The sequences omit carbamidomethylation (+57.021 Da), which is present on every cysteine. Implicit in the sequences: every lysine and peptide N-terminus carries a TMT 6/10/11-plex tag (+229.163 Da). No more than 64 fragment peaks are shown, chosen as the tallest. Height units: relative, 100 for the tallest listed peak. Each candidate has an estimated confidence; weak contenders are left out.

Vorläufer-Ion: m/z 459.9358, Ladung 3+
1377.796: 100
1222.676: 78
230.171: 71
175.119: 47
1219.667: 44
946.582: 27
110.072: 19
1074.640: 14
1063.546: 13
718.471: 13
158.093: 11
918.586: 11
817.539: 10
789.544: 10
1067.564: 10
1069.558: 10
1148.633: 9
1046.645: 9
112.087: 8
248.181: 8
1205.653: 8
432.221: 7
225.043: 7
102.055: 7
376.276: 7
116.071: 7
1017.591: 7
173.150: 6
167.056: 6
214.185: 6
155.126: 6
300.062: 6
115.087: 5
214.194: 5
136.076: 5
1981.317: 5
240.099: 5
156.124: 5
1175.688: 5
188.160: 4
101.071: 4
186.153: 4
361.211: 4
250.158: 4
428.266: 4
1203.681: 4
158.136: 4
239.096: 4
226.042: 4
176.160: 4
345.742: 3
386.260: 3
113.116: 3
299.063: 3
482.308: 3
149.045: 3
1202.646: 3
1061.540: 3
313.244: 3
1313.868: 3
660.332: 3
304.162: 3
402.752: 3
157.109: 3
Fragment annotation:
- y1 +R, 175.119
- y2 +E, 304.162
- y3 +Q, 432.221
- y5 +VE, 660.332
- y6 +K, 1017.591
- b1 +M, 361.211
- b2 +K, 718.471
- b3 +V, 817.539
- b4 +E, 946.582
- b5 +Q, 1074.640
- b6 +E, 1203.681
- y1-H2O, 157.109
- y1-NH3, 158.093
- a3, 789.544
- a4, 918.586
- a5, 1046.645
- a6, 1175.688
- precursor, 1377.796
- imm. Q, 101.071
- imm. E, 102.055
- imm. R-NH3, 112.087
- cleaved tag, 230.171
Peptide call: MKVEQER
Confidence in the match: firm, 99%
Other possibilities: none in contention
Mods: only the fixed ones
Formula: C53[13C]8H106N14[15N]2O17S
Calculated mass: 1376.7852 Da
Mass error: +0.3 ppm
Explained intensity: 52%
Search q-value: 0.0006
Organism: Homo sapiens

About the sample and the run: Sample species: Homo sapiens. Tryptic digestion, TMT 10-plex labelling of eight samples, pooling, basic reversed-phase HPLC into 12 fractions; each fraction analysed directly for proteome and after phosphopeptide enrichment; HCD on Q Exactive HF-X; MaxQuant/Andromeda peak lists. The sample: strain: iPSC line with NKX2-1 GFP and SFTPC tdTomato reporters; material: iPSC-derived alveolar epithelial type 2 cells; genotype: doxycycline-inducible KRAS G12D in AAVS1; extract: whole proteome; tmt mix: doxycycline vs vehicle. The proteins underwent trypsin digestion. Instrument = Q Exactive HF-X. Multiply charged fragments may be listed at their singly charged m/z, since the data were charge-deconvoluted.